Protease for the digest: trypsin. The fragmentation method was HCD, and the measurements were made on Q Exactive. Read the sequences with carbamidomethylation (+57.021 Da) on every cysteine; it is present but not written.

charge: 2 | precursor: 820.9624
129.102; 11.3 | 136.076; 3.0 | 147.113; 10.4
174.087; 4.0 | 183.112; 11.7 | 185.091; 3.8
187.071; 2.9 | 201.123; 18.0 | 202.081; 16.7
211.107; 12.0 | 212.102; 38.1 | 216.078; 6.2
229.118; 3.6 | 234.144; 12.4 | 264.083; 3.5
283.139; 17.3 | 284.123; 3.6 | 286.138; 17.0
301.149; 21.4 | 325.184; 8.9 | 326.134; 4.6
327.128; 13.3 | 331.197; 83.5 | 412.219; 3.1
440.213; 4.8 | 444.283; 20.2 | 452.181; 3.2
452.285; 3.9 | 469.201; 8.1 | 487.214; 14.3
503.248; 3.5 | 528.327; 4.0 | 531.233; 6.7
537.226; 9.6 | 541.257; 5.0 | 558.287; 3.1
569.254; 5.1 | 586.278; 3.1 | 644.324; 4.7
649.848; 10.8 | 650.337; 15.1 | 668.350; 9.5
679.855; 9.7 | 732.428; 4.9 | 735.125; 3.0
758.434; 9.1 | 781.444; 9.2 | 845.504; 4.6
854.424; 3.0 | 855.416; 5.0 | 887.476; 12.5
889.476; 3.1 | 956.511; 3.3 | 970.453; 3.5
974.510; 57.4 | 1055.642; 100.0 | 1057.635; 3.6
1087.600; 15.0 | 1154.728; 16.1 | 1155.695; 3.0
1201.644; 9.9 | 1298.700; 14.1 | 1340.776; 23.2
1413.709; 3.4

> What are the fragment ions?
129.102 -> y1-H2O | 147.113 -> y1 | 174.087 -> a2 | 202.081 -> b2 | 283.139 -> b3-H2O | 284.123 -> b3-NH3 | 286.138 -> int VGE | 301.149 -> b3 | 452.285 -> int PILQ | 469.201 -> b5-H2O | 487.214 -> b5 | 528.327 -> y9^2+ | 558.287 -> a6 | 569.254 -> b6-NH3 | 586.278 -> b6 | 732.428 -> y6 | 845.504 -> y7 | 1055.642 -> y9 | 1154.728 -> y10 | 1340.776 -> y12

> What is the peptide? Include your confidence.
NSVGEVPILQSEIKK
Match confidence: confident, 99%
Alternatives: -

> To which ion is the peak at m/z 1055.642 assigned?
The identity of the m/z 1055.642 peak is y9: the last 9 residues (PILQSEIKK), charge 1+.